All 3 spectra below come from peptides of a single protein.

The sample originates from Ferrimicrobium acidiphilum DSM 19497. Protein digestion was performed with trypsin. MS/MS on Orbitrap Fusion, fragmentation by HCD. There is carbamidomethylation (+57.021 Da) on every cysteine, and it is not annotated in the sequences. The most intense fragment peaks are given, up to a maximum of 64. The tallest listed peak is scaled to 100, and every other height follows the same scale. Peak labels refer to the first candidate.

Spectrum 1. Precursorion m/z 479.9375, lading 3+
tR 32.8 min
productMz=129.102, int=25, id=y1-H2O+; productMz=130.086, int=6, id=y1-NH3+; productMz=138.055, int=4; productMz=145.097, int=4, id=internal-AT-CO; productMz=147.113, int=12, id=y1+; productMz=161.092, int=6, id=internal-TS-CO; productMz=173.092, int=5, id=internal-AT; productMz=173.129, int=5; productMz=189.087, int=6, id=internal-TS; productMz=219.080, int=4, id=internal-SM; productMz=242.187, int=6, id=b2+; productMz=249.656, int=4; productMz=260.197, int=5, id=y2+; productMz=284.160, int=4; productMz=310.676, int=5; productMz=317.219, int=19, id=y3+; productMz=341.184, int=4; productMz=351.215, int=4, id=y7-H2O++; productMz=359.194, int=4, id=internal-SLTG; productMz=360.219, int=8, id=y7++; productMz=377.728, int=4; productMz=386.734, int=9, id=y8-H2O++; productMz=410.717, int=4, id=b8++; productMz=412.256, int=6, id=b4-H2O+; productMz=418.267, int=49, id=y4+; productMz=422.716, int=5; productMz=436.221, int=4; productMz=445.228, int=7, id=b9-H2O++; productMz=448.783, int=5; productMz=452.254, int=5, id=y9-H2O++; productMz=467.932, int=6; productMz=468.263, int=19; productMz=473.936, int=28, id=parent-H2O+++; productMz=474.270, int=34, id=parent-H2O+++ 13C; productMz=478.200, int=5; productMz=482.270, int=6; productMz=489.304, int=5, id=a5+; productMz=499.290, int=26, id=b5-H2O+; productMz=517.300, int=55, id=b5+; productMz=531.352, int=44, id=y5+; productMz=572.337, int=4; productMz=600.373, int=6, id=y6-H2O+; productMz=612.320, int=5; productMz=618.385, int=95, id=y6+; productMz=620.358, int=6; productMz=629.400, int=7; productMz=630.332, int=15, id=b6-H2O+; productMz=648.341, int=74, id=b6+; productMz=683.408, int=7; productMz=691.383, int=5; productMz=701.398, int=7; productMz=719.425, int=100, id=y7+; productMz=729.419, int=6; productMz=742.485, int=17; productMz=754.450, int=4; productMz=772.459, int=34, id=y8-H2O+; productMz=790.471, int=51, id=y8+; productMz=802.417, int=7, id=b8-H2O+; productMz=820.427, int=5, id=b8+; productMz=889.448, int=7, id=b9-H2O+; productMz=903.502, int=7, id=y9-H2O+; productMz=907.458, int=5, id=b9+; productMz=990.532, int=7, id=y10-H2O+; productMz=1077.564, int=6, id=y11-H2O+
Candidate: KLTSSMATSLTGLK
Estimated probability: 0.99

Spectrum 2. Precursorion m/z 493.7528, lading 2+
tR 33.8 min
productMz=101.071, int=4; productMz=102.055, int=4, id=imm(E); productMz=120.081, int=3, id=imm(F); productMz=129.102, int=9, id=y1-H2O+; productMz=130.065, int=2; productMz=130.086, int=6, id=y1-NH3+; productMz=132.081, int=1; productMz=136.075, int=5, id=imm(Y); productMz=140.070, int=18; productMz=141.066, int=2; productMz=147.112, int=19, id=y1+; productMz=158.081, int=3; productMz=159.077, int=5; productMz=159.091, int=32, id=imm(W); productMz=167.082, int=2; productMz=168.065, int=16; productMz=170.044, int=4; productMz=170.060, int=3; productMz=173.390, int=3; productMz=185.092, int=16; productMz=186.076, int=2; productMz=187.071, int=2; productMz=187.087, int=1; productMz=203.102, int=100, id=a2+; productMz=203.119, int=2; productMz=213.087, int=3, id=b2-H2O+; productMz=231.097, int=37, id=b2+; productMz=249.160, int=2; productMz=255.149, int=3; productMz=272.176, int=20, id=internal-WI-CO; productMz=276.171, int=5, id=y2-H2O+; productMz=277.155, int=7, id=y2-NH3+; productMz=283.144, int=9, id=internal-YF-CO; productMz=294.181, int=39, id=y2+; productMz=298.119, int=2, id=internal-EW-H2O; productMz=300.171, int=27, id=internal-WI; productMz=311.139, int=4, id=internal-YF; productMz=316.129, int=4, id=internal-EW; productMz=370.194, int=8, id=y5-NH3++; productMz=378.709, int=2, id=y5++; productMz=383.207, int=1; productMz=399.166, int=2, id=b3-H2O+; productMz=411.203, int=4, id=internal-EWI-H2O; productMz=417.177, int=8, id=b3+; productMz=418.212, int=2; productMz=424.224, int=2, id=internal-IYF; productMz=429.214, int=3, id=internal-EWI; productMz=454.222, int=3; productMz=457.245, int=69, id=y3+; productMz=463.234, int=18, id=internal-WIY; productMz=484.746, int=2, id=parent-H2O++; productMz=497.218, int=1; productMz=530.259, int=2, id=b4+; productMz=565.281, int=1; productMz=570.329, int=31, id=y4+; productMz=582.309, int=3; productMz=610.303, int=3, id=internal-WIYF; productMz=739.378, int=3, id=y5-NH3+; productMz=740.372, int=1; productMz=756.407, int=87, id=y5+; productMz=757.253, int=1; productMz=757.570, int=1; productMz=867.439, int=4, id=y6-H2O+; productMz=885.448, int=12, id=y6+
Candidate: TEWIYFK
Estimated probability: 0.99

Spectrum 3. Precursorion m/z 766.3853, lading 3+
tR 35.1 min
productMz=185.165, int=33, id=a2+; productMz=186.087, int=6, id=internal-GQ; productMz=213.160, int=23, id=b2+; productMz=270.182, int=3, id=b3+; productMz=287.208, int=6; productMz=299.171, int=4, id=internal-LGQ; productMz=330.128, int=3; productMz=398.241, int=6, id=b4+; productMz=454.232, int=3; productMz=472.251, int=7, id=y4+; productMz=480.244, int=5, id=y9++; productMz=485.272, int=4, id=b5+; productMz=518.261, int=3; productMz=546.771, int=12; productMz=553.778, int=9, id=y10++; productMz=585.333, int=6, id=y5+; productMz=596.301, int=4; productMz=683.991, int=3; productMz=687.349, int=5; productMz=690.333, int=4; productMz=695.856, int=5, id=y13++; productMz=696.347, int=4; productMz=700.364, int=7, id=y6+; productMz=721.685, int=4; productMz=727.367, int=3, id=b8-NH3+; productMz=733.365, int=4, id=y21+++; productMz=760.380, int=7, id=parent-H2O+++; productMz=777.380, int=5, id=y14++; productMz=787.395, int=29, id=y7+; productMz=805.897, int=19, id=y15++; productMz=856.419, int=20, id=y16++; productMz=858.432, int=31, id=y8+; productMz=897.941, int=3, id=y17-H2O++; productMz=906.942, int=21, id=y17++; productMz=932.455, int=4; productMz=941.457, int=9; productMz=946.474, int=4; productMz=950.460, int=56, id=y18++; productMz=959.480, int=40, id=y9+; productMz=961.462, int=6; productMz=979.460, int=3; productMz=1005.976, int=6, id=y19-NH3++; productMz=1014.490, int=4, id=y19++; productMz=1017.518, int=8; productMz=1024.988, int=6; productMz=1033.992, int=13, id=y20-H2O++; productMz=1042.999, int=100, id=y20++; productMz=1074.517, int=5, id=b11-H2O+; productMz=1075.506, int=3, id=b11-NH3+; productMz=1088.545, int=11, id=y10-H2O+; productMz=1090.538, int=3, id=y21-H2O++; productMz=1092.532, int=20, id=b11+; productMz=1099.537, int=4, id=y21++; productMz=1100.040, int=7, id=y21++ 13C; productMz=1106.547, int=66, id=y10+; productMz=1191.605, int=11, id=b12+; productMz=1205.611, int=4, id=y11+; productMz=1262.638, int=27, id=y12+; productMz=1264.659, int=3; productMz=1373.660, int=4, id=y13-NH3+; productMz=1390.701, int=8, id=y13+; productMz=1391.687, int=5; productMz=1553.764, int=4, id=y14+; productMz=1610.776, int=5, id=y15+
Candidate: VLGQSTTGYQGVFTASDLSTHK
Estimated probability: 0.99

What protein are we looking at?
Lipoprotein (FEAC_11280, A0A0D8FV87).

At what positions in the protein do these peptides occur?
TEWIYFK (97-103), VLGQSTTGYQGVFTASDLSTHK (139-160), KLTSSMATSLTGLK (162-175).

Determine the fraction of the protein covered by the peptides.
They account for 43 of the protein's 236 residues (18%).